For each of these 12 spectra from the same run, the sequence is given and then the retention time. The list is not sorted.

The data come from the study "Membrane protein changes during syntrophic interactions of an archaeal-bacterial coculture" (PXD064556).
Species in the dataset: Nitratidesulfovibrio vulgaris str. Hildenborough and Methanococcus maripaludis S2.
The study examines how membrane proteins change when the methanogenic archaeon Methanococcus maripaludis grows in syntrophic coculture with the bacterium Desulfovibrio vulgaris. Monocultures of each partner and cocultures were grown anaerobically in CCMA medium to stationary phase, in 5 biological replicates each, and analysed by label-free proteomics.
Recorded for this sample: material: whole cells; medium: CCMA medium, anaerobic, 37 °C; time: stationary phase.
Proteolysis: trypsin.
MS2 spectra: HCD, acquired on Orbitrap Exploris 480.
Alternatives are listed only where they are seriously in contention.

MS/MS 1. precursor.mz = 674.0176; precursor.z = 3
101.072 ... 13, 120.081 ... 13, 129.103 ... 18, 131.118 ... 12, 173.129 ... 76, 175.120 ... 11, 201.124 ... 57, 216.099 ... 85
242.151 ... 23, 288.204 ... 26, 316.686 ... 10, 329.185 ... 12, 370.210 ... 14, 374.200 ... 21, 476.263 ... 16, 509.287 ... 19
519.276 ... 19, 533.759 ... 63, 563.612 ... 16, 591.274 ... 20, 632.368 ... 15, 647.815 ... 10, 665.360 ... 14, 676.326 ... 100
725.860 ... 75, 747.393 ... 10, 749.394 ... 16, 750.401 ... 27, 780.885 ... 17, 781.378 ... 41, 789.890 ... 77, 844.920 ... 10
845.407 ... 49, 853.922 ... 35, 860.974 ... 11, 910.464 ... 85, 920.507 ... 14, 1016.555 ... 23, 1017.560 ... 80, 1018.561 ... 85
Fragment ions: 175.120 (y1); 476.263 (y4); 632.368 (y5); 316.686 (y5++); 747.393 (y6); 374.200 (y6++); 533.759 (y9++); 591.274 (y10++); 647.815 (y11++); 676.326 (y12++); 725.860 (y13++); 789.890 (y14++); 853.922 (y15++); 910.464 (y16++); 201.124 (b2); 780.885 (y14-H2O++); 781.378 (y14-NH3++); 844.920 (y15-H2O++); 845.407 (y15-NH3++); 173.129 (a2); 242.151 (internal LQ); 370.210 (internal LQQ); 101.072 (Imm-Q); 120.081 (Imm-F)
Top hit: TVLQQVGLDGFDDRPFGR
Probability correct: 0.99
Runners-up: none found
Recorded at 34.1 min

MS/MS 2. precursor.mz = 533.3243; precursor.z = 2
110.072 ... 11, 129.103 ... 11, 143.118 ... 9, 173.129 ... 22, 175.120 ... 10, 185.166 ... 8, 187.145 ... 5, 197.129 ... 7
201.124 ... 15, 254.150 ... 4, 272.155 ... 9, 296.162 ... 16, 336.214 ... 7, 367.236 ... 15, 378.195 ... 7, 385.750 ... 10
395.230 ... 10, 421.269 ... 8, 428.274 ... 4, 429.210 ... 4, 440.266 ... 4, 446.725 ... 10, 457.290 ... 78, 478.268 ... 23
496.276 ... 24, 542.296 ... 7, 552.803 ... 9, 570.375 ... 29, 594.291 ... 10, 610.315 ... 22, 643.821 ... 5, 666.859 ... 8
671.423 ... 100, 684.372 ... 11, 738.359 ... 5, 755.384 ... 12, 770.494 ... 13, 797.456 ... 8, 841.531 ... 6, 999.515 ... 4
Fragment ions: 175.120 (y1); 457.290 (y4); 570.375 (y5); 671.423 (y6); 336.214 (y6++); 770.494 (y7); 385.750 (y7++); 841.531 (y8); 421.269 (y8++); 296.162 (b3); 395.230 (b4); 496.276 (b5); 440.266 (y4-NH3); 478.268 (b5-H2O); 197.129 (a2); 367.236 (a4); 173.129 (internal VT-CO); 201.124 (internal VT)
Top hit: (-17.03)-QIAVTLPGKR
Probability correct: 0.90
Runners-up: none found
Further peaks fit a co-eluting peptide: AALKGDAGLLDIVHPDDRPR (4+, m/z 533.05): 428.274 (y3); 684.372 (b8); 755.384 (y6); 797.456 (b9)
Recorded at 25.5 min

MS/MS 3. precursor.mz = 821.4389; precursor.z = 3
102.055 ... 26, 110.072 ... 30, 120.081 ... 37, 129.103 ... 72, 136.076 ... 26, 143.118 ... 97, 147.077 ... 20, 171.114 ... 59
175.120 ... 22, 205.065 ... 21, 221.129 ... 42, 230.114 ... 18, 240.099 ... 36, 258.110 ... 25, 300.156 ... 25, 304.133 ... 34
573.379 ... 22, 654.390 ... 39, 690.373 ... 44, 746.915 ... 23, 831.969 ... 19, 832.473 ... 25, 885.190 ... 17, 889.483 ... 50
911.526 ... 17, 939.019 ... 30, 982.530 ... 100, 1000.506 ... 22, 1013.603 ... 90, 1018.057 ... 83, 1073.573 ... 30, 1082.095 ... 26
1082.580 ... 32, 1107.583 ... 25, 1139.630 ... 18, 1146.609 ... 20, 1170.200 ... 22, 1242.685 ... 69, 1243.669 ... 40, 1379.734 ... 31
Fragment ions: 175.120 (y1); 573.379 (y5); 1013.603 (y9); 1242.685 (y12); 1379.734 (y13); 690.373 (y13++); 746.915 (y14++); 831.969 (y16++); 889.483 (y17++); 939.019 (y18++); 982.530 (y19++); 1018.057 (y20++); 1082.095 (y21++); 1146.609 (y22++); 171.114 (b2); 300.156 (b3); 1073.573 (y21-NH3++); 143.118 (a2); 230.114 (internal EQ-CO); 240.099 (internal EQ-H2O); 258.110 (internal EQ); 102.055 (Imm-E); 110.072 (Imm-H); 832.473 (y16++ 13C)
Top hit: GLEQASVDAVLHGGDPETIVSVLR
Probability correct: 0.99
Runners-up: none found
Recorded at 41.2 min

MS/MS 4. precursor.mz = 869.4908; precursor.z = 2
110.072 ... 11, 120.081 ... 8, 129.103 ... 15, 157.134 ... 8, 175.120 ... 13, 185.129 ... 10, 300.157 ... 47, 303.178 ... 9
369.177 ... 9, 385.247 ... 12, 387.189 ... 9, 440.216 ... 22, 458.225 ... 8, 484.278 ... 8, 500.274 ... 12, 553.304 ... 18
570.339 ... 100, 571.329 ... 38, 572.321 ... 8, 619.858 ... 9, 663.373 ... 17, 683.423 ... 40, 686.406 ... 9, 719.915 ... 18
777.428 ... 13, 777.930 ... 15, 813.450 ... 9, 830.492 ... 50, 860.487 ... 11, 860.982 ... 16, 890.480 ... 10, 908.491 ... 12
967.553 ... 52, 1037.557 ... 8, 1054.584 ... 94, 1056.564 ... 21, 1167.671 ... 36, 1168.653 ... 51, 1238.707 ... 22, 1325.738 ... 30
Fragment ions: 175.120 (y1); 303.178 (y3); 570.339 (y6); 683.423 (y7); 830.492 (y8); 967.553 (y9); 484.278 (y9++); 1054.584 (y10); 1167.671 (y11); 1238.707 (y12); 619.858 (y12++); 1325.738 (y13); 663.373 (y13++); 719.915 (y14++); 777.428 (y15++); 185.129 (b2); 300.157 (b3); 500.274 (b5); 908.491 (b9); 553.304 (b6-H2O); 890.480 (b9-H2O); 157.134 (a2); 860.487 (p-H2O++); 860.982 (p-NH3++); 385.247 (internal LSAL); 387.189 (internal ADLS); 110.072 (Imm-H); 120.081 (Imm-F); 777.930 (y15++ 13C)
Top hit: LADLSALSHFLPGLGAR
Probability correct: 0.99
Runners-up: none found
Recorded at 43.6 min

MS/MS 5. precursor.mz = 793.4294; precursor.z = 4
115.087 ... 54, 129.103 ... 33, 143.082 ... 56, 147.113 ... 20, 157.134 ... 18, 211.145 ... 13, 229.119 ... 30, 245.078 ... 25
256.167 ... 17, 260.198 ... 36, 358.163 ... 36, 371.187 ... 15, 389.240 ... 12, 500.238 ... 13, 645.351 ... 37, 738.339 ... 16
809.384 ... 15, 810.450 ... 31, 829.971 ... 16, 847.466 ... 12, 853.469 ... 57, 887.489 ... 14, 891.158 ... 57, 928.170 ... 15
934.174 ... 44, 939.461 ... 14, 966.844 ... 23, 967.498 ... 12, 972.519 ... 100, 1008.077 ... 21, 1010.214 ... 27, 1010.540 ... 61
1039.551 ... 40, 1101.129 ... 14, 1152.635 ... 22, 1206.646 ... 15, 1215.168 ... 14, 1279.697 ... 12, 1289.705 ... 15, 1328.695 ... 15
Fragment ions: 147.113 (y1); 260.198 (y2); 389.240 (y3); 1039.551 (y8); 1152.635 (y9); 1289.705 (y10); 645.351 (y10++); 829.971 (y14++); 887.489 (y15++); 1008.077 (y17++); 1101.129 (y19++); 1215.168 (y21++); 810.450 (y21+++); 1279.697 (y22++); 853.469 (y22+++); 891.158 (y23+++); 934.174 (y24+++); 972.519 (y25+++); 1010.214 (y26+++); 143.082 (b2); 256.167 (b3); 500.238 (b5); 928.170 (b25+++); 129.103 (y1-H2O); 1206.646 (y21-NH3++); 115.087 (a2); 229.119 (internal LD); 245.078 (internal DE); 358.163 (internal LDE)
Top hit: AALDELENNSVLKDALGKHIFENFIEIK
Probability correct: 0.99
Runners-up: none found
Recorded at 43.8 min

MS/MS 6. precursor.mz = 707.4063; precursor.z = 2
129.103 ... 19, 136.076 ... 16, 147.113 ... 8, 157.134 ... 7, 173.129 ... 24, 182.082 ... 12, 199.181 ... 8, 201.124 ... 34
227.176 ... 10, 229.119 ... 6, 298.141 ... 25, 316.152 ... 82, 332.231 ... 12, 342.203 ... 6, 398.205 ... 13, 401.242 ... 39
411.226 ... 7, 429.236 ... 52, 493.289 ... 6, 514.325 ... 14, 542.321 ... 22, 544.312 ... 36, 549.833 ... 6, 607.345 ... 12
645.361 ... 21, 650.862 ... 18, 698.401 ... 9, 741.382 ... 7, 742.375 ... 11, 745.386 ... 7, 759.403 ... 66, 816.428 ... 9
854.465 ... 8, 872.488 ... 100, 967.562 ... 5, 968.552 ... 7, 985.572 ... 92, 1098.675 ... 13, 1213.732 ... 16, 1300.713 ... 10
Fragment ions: 147.113 (y1); 332.231 (y3); 544.312 (y5); 645.361 (y6); 759.403 (y7); 872.488 (y8); 985.572 (y9); 493.289 (y9++); 549.833 (y10++); 607.345 (y11++); 1300.713 (y12); 650.862 (y12++); 201.124 (b2); 316.152 (b3); 429.236 (b4); 542.321 (b5); 129.103 (y1-H2O); 742.375 (y7-NH3); 968.552 (y9-NH3); 298.141 (b3-H2O); 411.226 (b4-H2O); 173.129 (a2); 401.242 (a4); 514.325 (a5); 698.401 (p-H2O++); 199.181 (internal IL-CO); 227.176 (internal IL); 229.119 (internal DI); 342.203 (internal DIL); 398.205 (internal PDGK)
Top hit: LSDILLNTPDGKK
Probability correct: 0.99
Runners-up: none found
Recorded at 22.2 min

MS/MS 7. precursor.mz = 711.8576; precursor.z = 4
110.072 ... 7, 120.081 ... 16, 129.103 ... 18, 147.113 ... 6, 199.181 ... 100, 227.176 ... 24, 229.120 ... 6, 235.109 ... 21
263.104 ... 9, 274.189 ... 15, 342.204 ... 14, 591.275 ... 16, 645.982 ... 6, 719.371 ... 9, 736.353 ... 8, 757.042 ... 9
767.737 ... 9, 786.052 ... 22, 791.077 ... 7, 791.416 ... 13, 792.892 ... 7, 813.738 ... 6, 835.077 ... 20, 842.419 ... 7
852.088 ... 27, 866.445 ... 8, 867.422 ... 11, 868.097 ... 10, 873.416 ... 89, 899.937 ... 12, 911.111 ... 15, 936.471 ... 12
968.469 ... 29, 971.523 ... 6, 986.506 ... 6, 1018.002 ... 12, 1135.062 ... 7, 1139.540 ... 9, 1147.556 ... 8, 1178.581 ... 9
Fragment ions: 147.113 (y1); 591.275 (y6); 719.371 (y7); 866.445 (y8); 1139.540 (y11); 736.353 (y14++); 792.892 (y15++); 842.419 (y16++); 899.937 (y17++); 968.469 (y18++); 645.982 (y18+++); 1018.002 (y19++); 1135.062 (y21++); 757.042 (y21+++); 1178.581 (y22++); 786.052 (y22+++); 835.077 (y23+++); 873.416 (y24+++); 911.111 (y25+++); 227.176 (b2); 342.204 (b3); 129.103 (y1-H2O); 936.471 (y18-CH4SO++); 1147.556 (b21-NH3++); 199.181 (a2); 229.120 (internal ID); 235.109 (internal FS); 263.104 (internal DF); 110.072 (Imm-H); 120.081 (Imm-F)
Top hit: IIDFSSFVHDVLGM(+15.99)KSDAFKGGSNEK
Probability correct: 0.99
Runners-up: none found
Recorded at 42.0 min

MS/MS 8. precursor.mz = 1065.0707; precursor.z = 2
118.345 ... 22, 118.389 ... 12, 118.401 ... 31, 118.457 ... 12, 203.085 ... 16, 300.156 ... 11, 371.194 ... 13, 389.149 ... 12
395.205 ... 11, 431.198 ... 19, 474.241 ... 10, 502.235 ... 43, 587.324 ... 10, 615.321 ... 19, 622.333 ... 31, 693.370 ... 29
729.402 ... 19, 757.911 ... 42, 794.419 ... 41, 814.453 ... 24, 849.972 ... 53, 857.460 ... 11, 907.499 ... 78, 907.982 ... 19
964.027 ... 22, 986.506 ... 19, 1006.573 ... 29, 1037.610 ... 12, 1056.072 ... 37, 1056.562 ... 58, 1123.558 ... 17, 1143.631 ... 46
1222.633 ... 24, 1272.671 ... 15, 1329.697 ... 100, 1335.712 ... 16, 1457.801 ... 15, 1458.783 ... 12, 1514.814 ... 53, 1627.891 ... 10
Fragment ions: 395.205 (y3); 622.333 (y6); 693.370 (y7); 794.419 (y8); 907.499 (y9); 1006.573 (y10); 1143.631 (y11); 1272.671 (y12); 1329.697 (y13); 1457.801 (y14); 729.402 (y14++); 1514.814 (y15); 757.911 (y15++); 1627.891 (y16); 814.453 (y16++); 849.972 (y17++); 964.027 (y19++); 203.085 (b2); 431.198 (b4); 502.235 (b5); 615.321 (b6); 857.460 (b9); 986.506 (b10); 1123.558 (b11); 1222.633 (b12); 1335.712 (b13); 474.241 (a5); 587.324 (a6); 1056.562 (p-NH3++); 300.156 (internal LDA)
Top hit: AMLDALGKGEHVLTAGGLYGR
Probability correct: 0.99
Runners-up: none found
Recorded at 31.3 min

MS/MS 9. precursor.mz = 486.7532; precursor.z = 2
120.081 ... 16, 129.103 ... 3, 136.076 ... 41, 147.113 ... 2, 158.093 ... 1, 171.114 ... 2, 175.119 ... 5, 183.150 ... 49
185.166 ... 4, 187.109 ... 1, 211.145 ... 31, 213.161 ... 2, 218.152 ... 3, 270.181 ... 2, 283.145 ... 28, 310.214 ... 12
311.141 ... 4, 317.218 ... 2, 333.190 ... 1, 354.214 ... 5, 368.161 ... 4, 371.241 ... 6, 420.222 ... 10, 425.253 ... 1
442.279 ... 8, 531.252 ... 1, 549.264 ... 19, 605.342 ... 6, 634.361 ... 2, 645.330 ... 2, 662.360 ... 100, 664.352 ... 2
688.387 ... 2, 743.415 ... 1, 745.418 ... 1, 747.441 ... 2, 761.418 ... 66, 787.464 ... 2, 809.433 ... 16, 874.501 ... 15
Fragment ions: 175.119 (y1); 371.241 (y3); 442.279 (y4); 605.342 (y5); 662.360 (y6); 809.433 (y7); 311.141 (b2); 368.161 (b3); 158.093 (y1-NH3); 354.214 (y3-NH3); 425.253 (y4-NH3); 283.145 (a2); 120.081 (Imm-F); 136.076 (Imm-Y)
Top hit: YFGYAPVR
Probability correct: 0.99
Runners-up: none found
Recorded at 24.2 min

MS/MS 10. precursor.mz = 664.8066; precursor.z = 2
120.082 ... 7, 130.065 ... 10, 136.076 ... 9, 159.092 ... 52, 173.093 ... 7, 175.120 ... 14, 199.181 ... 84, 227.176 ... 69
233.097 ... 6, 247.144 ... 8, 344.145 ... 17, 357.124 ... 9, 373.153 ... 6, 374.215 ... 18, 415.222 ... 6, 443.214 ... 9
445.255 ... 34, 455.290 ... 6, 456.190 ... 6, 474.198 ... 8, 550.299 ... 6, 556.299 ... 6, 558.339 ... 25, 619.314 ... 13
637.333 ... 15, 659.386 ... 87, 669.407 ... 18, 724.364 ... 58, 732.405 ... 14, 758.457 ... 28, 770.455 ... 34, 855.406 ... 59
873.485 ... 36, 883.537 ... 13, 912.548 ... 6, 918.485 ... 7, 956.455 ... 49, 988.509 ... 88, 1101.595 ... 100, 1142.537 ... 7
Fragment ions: 175.120 (y1); 550.299 (y4); 637.333 (y5); 724.364 (y6); 855.406 (y7); 956.455 (y8); 1142.537 (y9); 373.153 (b3); 474.198 (b4); 456.190 (b4-H2O); 120.082 (Imm-F); 159.092 (Imm-W)
Top hit: ADWTMSSFVER
Probability correct: 0.99
Runners-up: none found
Recorded at 32.8 min

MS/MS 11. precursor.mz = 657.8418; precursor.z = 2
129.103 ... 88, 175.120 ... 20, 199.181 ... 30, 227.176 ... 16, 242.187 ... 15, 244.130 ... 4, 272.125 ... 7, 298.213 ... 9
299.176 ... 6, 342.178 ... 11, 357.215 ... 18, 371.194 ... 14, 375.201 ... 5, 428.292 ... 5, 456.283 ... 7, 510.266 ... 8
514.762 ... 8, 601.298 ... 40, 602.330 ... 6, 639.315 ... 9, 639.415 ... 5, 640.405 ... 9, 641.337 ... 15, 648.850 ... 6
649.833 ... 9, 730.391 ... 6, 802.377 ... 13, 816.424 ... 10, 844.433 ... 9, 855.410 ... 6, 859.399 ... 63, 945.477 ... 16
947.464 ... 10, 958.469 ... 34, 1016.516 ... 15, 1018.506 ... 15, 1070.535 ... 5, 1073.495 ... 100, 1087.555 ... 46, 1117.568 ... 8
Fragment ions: 175.120 (y1); 510.266 (y4); 639.315 (y5); 802.377 (y6); 859.399 (y7); 958.469 (y8); 1073.495 (y9); 601.298 (y10++); 242.187 (b2); 357.215 (b3); 456.283 (b4); 244.130 (internal KD); 272.125 (internal DVG)
Top hit: LKDVGYEYATR
Probability correct: 0.99
Runners-up: none found
Further peaks fit a co-eluting peptide: QAVAMTTNPEVR (2+, m/z 658.84): 816.424 (y7); 947.464 (y8); 1018.506 (y9); 1117.568 (y10)
Recorded at 15.4 min

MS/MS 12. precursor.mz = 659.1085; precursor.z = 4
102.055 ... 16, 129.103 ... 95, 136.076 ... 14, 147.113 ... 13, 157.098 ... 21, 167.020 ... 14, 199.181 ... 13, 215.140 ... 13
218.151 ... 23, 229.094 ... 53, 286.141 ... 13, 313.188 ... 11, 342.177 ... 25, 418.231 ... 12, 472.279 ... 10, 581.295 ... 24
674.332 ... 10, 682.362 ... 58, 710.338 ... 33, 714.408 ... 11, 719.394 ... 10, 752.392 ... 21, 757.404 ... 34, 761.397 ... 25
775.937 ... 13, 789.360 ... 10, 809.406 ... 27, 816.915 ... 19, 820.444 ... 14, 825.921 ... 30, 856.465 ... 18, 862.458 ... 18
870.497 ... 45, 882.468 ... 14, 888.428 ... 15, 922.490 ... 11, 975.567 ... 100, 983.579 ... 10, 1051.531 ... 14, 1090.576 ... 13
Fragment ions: 147.113 (y1); 218.151 (y2); 418.231 (y4); 581.295 (y5); 710.338 (y6); 809.406 (y7); 922.490 (y8); 1051.531 (y9); 682.362 (y12++); 761.397 (y14++); 825.921 (y15++); 882.468 (y16++); 157.098 (b2); 286.141 (b3); 870.497 (b8); 983.579 (b9); 856.465 (b16++); 752.392 (y14-H2O++); 816.915 (y15-H2O++); 129.103 (a2); 313.188 (internal PSK); 472.279 (internal EIKT); 102.055 (Imm-E); 136.076 (Imm-Y)
Top hit: GVEIKTEILEGTPSKEIVEYAEAK
Probability correct: 0.99
Runners-up: none found
Recorded at 31.3 min